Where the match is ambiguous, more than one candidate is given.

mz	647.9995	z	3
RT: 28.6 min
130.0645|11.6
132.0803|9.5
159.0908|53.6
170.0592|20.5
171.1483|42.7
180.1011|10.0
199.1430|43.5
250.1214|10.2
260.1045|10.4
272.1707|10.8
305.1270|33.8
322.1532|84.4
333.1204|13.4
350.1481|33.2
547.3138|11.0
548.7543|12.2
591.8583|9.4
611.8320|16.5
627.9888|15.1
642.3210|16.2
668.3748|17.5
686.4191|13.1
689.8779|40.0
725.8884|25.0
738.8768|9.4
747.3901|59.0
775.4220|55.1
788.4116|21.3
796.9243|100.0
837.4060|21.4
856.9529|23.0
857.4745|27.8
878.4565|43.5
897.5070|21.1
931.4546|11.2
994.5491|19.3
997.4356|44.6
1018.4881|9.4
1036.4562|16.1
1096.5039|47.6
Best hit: WYVDGVEVHNAK(+43.01)TKPR
Chance of being right: 45%
Competing matches: WYVDGVEVHNAKTK(+43.01)PR, 30%
Observed mass: 1940.977 Da
Annotated peaks for the leading candidate:
mz,ion
159.0908,W immonium
272.1707,y2
322.1532,a2
350.1481,b2
547.3138,y9++
611.8320,y10++
642.3210,precursor-NH3+++
689.8779,y12++
738.8768,y13-NH3++
747.3901,y13++
788.4116,y14-NH3++
796.9243,y14++
878.4565,y15++
994.5491,y8

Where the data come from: The sample was prepared from Homo sapiens. Recorded for this sample: material: colon biopsy tissue; clinical group: severe ulcerative colitis; treatment: none (no infliximab history). Proteins were cut into peptides with trypsin. Run on Orbitrap Exploris 480, fragmented with HCD.